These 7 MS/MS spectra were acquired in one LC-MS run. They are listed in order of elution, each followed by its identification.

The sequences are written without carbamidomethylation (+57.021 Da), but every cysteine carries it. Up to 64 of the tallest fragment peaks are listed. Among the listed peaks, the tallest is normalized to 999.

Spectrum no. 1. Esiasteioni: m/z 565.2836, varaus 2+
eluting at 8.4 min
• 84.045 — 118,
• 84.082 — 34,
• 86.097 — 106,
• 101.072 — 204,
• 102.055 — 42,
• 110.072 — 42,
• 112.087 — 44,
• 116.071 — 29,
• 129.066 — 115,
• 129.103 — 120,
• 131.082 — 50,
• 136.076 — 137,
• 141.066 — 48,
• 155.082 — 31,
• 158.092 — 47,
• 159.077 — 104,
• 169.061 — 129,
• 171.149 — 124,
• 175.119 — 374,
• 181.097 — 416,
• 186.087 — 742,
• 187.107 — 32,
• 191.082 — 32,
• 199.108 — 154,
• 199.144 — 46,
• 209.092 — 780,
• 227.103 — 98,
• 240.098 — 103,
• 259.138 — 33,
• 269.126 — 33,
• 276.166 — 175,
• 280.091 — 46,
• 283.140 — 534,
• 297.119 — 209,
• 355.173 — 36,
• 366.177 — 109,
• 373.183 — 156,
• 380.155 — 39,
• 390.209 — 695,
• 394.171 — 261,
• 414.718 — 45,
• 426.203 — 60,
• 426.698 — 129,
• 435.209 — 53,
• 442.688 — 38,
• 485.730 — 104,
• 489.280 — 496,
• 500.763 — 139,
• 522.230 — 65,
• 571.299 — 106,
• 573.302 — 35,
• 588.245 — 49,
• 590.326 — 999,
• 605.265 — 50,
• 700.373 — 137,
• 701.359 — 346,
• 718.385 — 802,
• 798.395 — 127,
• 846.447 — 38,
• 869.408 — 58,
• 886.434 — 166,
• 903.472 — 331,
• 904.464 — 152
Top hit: EPGQQTVNTR (confidence 0.99)
Molecular formula: C45H76N16O18; Mass error: +0.3 ppm; Measured neutral mass: 1128.553 Da
Peaks accounted for: E-H2O immonium at 84.045, Q immonium at 101.072, a1 at 102.055, R-NH3 immonium at 112.087, int. PG at 155.082, y1-NH3 at 158.092, y1 at 175.119, int. GQ at 186.087, a2 at 199.108, b2-H2O at 209.092, b2 at 227.103, y2-NH3 at 259.138, y2 at 276.166, int. PGQ at 283.140, y3-NH3 at 373.183, y3 at 390.209, b4-H2O at 394.171, y7-H2O 2+ at 414.718, y4 at 489.280, y9 2+ at 500.763, b5-H2O at 522.230, y5-NH3 at 573.302, y5 at 590.326, y6-H2O at 700.373, y6-NH3 at 701.359, y6 at 718.385, y7 at 846.447, y8-NH3 at 886.434, y8 at 903.472

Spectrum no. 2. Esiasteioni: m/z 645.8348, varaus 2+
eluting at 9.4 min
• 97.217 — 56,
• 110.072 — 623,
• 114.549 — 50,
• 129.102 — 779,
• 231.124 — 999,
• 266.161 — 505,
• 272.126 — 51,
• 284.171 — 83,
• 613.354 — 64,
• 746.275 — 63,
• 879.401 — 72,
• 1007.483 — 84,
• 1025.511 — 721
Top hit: KHPEADVMVHK (confidence 0.90)
Molecular formula: C56H91N17O16S; Mass error: +0.0 ppm; Measured neutral mass: 1289.655 Da
Peaks accounted for: H immonium at 110.072, y1-H2O at 129.102, b2 at 266.161, y2 at 284.171, y5 at 613.354, y9 at 1025.511

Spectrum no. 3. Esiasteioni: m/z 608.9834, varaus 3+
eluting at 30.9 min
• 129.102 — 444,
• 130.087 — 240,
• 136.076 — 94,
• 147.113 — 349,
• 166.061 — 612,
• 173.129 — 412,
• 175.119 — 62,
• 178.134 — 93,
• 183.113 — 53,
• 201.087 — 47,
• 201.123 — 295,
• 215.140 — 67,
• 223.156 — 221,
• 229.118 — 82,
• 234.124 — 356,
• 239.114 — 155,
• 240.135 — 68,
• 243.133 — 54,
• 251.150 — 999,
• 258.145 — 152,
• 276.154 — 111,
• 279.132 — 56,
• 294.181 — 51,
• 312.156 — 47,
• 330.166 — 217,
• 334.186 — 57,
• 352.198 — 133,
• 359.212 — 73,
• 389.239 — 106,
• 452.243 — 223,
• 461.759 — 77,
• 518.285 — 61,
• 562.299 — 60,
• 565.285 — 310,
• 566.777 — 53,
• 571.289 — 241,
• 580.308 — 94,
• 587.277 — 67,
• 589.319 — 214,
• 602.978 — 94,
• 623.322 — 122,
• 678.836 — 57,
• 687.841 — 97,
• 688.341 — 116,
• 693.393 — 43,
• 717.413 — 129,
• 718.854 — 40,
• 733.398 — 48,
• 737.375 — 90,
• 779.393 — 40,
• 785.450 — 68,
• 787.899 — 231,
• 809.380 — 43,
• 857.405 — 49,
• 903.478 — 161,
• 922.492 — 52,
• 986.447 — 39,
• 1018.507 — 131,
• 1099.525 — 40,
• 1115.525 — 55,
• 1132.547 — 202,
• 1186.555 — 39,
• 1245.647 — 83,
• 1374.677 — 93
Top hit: IHTVELNDGEKAELEK (confidence 0.99)
Molecular formula: C78H129N21O29; Mass error: +1.0 ppm; Measured neutral mass: 1823.928 Da
Peaks accounted for: y1-H2O at 129.102, y1-NH3 at 130.087, y1 at 147.113, int. TV-CO at 173.129, int. TV-H2O at 183.113, int. AE at 201.087, int. TV at 201.123, int. EL-CO at 215.140, a2 at 223.156, int. VE at 229.118, int. HT at 239.114, int. EL at 243.133, b2 at 251.150, y2-H2O at 258.145, y2 at 276.154, int. TVE-H2O at 312.156, int. TVE at 330.166, b3-H2O at 334.186, b3 at 352.198, y6 2+ at 359.212, y3 at 389.239, y8 2+ at 452.243, y4 at 518.285, b5-H2O at 562.299, y10 2+ at 566.777, y15 3+ at 571.289, b5 at 580.308, y5 at 589.319, p-H2O 3+ at 602.978, y11 2+ at 623.322, y12-H2O 2+ at 678.836, y12 2+ at 687.841, y12 2+ isotope at 688.341, b6 at 693.393, y6 at 717.413, b13 2+ at 718.854, y13 2+ at 737.375, y14-NH3 2+ at 779.393, y14 2+ at 787.899, y8 at 903.478, y9 at 1018.507, y10-NH3 at 1115.525, y10 at 1132.547, y12 at 1374.677

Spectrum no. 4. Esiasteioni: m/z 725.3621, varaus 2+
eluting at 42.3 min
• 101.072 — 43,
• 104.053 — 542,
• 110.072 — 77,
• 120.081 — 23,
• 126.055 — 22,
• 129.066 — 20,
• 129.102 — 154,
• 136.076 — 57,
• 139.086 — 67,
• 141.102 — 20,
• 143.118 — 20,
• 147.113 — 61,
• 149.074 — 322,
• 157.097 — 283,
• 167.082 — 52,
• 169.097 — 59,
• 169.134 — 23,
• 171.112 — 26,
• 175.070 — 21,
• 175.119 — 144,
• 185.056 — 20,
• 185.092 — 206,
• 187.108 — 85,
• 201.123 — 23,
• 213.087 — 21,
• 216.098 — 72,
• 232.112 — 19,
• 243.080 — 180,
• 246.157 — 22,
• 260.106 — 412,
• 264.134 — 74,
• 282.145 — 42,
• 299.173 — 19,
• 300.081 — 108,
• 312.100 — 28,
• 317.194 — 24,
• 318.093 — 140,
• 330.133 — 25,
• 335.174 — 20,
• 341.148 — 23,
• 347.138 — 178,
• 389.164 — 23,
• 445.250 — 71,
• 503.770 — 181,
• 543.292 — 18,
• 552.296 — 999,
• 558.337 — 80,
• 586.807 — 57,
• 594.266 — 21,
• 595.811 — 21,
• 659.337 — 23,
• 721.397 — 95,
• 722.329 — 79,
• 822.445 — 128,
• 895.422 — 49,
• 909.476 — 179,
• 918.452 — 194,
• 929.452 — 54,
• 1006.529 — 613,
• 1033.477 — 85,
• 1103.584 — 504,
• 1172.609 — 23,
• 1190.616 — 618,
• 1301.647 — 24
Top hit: MQSPPSTYLQAAR (confidence 0.99)
Molecular formula: C62H100N18O20S; Mass error: +1.0 ppm; Measured neutral mass: 1448.710 Da
Peaks accounted for: Q immonium at 101.072, M immonium at 104.053, Y immonium at 136.076, int. SP-CO at 157.097, int. SP-H2O at 167.082, y1 at 175.119, int. SP at 185.092, int. QS at 216.098, a2 at 232.112, b2-NH3 at 243.080, y2 at 246.157, b2 at 260.106, int. SPP-H2O at 264.134, int. SPP at 282.145, y3 at 317.194, b3 at 347.138, y4 at 445.250, y9 2+ at 503.770, y10-H2O 2+ at 543.292, y10 2+ at 552.296, y5 at 558.337, y11-H2O 2+ at 586.807, y11 2+ at 595.811, int. PPSTYL at 659.337, y6 at 721.397, y7 at 822.445, y8 at 909.476, y9 at 1006.529, y10 at 1103.584, y11-H2O at 1172.609, y11 at 1190.616, y12-NH3 at 1301.647

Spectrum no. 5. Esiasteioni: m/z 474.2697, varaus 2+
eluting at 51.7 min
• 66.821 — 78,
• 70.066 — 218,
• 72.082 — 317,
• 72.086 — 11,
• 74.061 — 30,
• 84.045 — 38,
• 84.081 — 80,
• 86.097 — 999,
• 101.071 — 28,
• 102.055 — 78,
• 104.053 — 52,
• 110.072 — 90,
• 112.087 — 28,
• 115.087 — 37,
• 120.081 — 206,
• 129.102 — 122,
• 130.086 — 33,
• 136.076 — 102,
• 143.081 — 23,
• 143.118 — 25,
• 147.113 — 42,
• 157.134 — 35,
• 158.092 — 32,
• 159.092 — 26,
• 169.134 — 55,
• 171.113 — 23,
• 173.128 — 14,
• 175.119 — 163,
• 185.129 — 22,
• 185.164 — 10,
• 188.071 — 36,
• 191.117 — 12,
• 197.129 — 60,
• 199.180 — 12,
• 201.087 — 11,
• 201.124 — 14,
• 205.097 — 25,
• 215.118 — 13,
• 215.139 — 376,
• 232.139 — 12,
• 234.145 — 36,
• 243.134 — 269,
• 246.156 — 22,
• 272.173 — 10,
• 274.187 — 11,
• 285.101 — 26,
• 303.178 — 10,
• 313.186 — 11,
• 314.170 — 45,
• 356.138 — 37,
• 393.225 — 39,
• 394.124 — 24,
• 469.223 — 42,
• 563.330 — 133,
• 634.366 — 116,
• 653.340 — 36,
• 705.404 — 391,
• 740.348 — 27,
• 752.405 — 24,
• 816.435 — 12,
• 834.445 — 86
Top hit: LEAAGLFAR (confidence 0.99)
Molecular formula: C43H70N12O12; Mass error: +1.3 ppm; Measured neutral mass: 946.525 Da
Peaks accounted for: E-H2O immonium at 84.045, L/I immonium at 86.097, E immonium at 102.055, R-NH3 immonium at 112.087, int. AA-CO at 115.087, F immonium at 120.081, int. AA at 143.081, int. GL-CO at 143.118, y1-NH3 at 158.092, int. GL at 171.113, y1 at 175.119, int. EA at 201.087, a2 at 215.139, b2 at 243.134, y2 at 246.156, int. AAGL at 313.186, b3 at 314.170, y3 at 393.225, y5 at 563.330, y6 at 634.366, y7 at 705.404, y8-H2O at 816.435, y8 at 834.445

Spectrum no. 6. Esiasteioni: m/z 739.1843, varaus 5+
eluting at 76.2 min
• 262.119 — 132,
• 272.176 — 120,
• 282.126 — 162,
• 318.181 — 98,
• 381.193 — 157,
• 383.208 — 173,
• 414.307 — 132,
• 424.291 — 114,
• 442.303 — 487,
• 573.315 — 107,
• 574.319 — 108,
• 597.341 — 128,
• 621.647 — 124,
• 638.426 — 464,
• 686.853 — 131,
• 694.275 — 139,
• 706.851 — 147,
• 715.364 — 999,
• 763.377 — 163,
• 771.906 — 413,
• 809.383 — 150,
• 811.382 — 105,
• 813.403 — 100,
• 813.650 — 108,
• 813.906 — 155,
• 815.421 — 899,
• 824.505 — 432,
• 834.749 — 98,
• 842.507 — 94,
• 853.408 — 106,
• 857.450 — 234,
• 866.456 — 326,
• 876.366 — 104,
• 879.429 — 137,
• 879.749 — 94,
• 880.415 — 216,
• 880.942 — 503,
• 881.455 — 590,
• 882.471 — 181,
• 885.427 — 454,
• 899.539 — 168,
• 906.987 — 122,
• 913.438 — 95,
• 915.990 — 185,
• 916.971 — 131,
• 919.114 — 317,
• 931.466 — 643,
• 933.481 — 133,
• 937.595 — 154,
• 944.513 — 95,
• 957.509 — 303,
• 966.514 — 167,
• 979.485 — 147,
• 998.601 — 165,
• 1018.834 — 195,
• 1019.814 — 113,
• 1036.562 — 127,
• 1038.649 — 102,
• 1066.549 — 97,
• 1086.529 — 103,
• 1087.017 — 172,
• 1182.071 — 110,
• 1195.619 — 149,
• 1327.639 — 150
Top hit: KLTVPVWITPGHADDTVTMSLGYGRDGLHEQVAK (confidence 0.90)
Molecular formula: C164H259N45O50S; Mass error: +0.6 ppm; Measured neutral mass: 3690.885 Da
Peaks accounted for: int. PVW at 383.208, a4 at 414.307, b4-H2O at 424.291, b4 at 442.303, y5 at 574.319, int. PVWIT at 597.341, b6 at 638.426, y12 2+ at 686.853, y13-NH3 2+ at 706.851, y13 2+ at 715.364, y14 2+ at 771.906, y15 2+ at 815.421, b7 at 824.505, b16-H2O 2+ at 857.450, b16 2+ at 866.456, y16 2+ at 880.942, y25 3+ at 885.427, b17-H2O 2+ at 906.987, b17 2+ at 915.990, y26 3+ at 919.114, y17 2+ at 931.466, b8 at 937.595, b18-H2O 2+ at 957.509, b18 2+ at 966.514, y9-NH3 at 979.485, y28 3+ at 1018.834, b20-H2O 2+ at 1066.549, y22 2+ at 1182.071, y25 2+ at 1327.639

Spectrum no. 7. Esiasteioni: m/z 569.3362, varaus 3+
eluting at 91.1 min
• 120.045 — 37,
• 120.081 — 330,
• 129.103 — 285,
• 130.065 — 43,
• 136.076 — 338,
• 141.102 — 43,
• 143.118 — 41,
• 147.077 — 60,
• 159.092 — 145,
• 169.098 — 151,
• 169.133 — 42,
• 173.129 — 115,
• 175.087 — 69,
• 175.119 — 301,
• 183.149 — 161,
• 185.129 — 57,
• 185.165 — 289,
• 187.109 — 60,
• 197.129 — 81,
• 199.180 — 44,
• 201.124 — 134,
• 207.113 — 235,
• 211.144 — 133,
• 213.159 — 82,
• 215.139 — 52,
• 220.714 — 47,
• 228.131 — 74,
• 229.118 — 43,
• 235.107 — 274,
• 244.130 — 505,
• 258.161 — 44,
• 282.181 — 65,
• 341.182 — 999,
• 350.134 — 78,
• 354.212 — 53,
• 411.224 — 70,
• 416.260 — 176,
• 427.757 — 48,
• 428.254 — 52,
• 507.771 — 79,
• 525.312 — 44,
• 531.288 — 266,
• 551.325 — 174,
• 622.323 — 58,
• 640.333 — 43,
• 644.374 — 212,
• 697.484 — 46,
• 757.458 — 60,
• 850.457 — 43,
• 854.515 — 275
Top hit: LVPALEQTPLLDAVAR (confidence 0.90)
Molecular formula: C77H132N20O23; Mass error: +5.5 ppm; Measured neutral mass: 1704.987 Da
Peaks accounted for: y1 at 175.119, a2 at 185.165, b2 at 213.159, int. PAL at 282.181, int. PALE at 411.224, y4 at 416.260, y8 2+ at 427.757, y5 at 531.288, int. PALEQT at 640.333, y6 at 644.374, y7 at 757.458, y8 at 854.515

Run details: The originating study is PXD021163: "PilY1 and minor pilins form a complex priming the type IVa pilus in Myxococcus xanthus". The sample material stems from Myxococcus xanthus DK 1622. Experimental condition: strain: DK1622 derivative. For digestion, trypsin was used. Instrument: Q Exactive.